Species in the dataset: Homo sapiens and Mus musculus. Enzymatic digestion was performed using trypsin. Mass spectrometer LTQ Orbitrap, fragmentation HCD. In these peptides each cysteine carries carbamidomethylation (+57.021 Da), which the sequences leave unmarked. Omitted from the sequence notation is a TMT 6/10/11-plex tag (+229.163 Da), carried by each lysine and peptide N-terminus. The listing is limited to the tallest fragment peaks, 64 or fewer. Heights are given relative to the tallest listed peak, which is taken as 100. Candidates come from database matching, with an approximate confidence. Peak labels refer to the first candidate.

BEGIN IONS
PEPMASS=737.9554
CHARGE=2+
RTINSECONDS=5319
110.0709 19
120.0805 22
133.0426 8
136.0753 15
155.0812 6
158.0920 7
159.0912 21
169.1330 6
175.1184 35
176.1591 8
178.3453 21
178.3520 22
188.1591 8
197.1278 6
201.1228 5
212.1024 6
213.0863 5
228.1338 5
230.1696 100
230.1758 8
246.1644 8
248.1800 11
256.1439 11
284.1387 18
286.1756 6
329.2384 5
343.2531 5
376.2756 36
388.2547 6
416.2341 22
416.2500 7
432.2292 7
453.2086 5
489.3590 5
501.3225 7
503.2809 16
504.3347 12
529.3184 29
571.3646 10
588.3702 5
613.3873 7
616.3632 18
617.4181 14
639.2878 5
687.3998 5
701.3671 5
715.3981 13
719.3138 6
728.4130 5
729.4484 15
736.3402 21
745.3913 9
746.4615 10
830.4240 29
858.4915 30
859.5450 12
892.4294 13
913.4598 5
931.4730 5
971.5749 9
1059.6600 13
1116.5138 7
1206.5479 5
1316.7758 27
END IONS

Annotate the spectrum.
376.28  y1 +K
504.33  y2 +Q
617.42  y3 +L
746.46  y4 +E
859.55  y5 +L
1059.66  y7 +SL
416.25  b1 +W
503.28  b2 +S
616.36  b3 +L
729.45  b4 +L
858.49  b5 +E
971.57  b6 +L
388.25  a1
588.37  a3
159.09  immonium W
230.17  tag ion

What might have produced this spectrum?
  WSLLELQK | 99%

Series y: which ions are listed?
y1, y2, y3, y4, y5 and y7.

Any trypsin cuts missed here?
Count: 0.

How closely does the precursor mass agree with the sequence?
A theoretical m/z of 737.9553 puts the error at +0.1 ppm.

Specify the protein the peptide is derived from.
Band 3 anion transport protein (Slc4a1, P04919, Mus musculus), residues 119 to 126.